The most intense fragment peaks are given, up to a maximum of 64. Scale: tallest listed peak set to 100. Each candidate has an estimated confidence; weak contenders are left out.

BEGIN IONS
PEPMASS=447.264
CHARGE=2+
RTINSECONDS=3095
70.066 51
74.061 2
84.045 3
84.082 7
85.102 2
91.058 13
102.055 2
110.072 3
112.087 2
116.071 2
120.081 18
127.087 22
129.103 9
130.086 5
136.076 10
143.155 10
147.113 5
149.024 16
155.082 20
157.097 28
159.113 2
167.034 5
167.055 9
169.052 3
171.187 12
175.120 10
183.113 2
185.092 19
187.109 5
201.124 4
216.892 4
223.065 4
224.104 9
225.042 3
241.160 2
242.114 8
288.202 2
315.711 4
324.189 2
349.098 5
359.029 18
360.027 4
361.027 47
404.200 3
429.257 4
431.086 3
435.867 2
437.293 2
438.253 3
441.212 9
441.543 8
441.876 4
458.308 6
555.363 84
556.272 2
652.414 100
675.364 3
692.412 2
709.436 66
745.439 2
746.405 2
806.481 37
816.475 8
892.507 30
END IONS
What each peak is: 70.07: P immonium | 112.09: R-NH3 immonium | 127.09: int. PG-CO | 155.08: int. PG | 157.10: a2 | 175.12: y1 | 185.09: b2 | 224.10: b3-H2O | 242.11: b3 | 288.20: y2 | 458.31: y4 | 555.36: y5 | 652.41: y6 | 692.41: y7-NH3 | 709.44: y7
First choice: SPGPPGILR, 0.99
Chemical formula: C40H68N12O11 | Calculated monoisotopic mass: 892.5131 Da | Explained intensity: 54% | Bonds covered: 6 of 8 | Species: Homo sapiens | Measured neutral mass: 892.513 Da | Stretches of unproven order: S1-P2, G6-I7

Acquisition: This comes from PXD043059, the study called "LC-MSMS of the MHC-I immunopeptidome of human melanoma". Source organism: Homo sapiens. Recorded for this sample: extract: MHC class I immunoprecipitated peptides. The analysis was done without digesting the sample with a protease. Source instrument: orbitrap.